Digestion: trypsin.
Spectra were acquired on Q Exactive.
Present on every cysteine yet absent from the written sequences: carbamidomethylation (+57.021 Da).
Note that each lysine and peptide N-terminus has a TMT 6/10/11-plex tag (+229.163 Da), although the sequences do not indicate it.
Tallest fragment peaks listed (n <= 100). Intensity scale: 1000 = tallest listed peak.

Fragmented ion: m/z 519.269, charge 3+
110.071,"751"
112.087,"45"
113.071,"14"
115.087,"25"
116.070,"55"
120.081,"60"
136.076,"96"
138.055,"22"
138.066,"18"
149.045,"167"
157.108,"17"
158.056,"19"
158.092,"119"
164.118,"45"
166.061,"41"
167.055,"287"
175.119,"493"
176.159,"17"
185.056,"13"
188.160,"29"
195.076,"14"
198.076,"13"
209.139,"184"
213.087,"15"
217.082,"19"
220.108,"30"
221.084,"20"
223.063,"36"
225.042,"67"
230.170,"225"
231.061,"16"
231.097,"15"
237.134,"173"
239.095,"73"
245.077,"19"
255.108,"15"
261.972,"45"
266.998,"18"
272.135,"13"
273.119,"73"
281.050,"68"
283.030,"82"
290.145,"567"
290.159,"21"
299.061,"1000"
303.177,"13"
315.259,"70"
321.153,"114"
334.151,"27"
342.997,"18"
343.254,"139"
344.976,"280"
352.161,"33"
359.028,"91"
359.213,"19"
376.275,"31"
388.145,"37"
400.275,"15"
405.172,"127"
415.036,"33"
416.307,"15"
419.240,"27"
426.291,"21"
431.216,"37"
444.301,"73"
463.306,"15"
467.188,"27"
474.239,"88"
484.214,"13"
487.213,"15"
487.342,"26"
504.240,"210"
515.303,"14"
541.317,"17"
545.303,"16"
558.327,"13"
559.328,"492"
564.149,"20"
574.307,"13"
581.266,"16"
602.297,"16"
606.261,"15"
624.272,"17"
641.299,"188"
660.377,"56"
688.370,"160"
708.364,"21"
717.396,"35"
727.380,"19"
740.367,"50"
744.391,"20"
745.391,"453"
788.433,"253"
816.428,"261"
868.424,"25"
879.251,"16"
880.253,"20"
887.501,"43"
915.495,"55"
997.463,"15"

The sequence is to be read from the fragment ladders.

Precursor: m/z 519.269; charge: 3+; neutral mass: 1554.785 Da.

y series read C-terminus first; origin at water plus a proton (19.018):
y1 175.119: +156.101 = R
y2 290.145: +115.026 = D
y3 405.172: +115.027 = a gap consistent with D
y4 504.240: +99.068 = V
y5 641.299: +137.059 = H
y6 740.367: +99.068 = V
y 868.424: +128.057 = perhaps Q, or A + G (order unknown)
y 997.463: +129.039 = E
Intact peptide (MH+) less the final y ion: 558.33 = an open gap

b series, reading in from the N-terminus, initial value a proton (1.007):
b1 343.254: +342.247 = L/I with the terminal +229.16
b2 444.301: +101.047 = T
b3 559.328: +115.027 = D
b4 688.370: +129.042 = E
b5 745.391: +57.021 = G
b6 816.428: +71.037 = A
b7 915.495: +99.067 = V

So far the sequence reads LTDEGAVHV[115.027]DR, with masses in place of the unread parts. Leu and Ile weigh the same, so both are written L.

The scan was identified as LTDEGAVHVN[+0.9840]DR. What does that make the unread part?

- N[+0.9840]: calculated 115.027, observed 115.027
Total: 1554.784 Da calculated, 1554.785 Da from the precursor.

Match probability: 99%
Fragment assignments: 110.071 -> Imm-H; 112.087 -> Imm-R-NH3; 157.108 -> y1-H2O+; 158.092 -> y1-NH3+; 175.119 -> y1+; 209.139 -> VH-CO internal; 217.082 -> TD internal; 230.170 -> whole tag; 231.061 -> N[+0.9840]D internal; 237.134 -> VH internal; 245.077 -> DE internal; 272.135 -> y2-H2O+; 273.119 -> y2-NH3+; 290.145 -> y2+; 315.259 -> a1+; 321.153 -> y5++; 343.254 -> b1+; 352.161 -> HVN[+0.9840] internal; 388.145 -> y3-NH3+; 405.172 -> y3+; 416.307 -> a2+; 426.291 -> b2-H2O+; 444.301 -> b2+; 467.188 -> HVN[+0.9840]D internal; 487.213 -> y4-NH3+; 504.240 -> y4+; 541.317 -> b3-H2O+; 559.328 -> b3+; 624.272 -> y5-NH3+; 641.299 -> y5+; 660.377 -> a4+; 688.370 -> b4+; 717.396 -> a5+; 727.380 -> b5-H2O+; 740.367 -> y6+; 745.391 -> b5+; 788.433 -> a6+; 816.428 -> b6+; 868.424 -> y8+; 887.501 -> a7+; 915.495 -> b7+; 997.463 -> y9+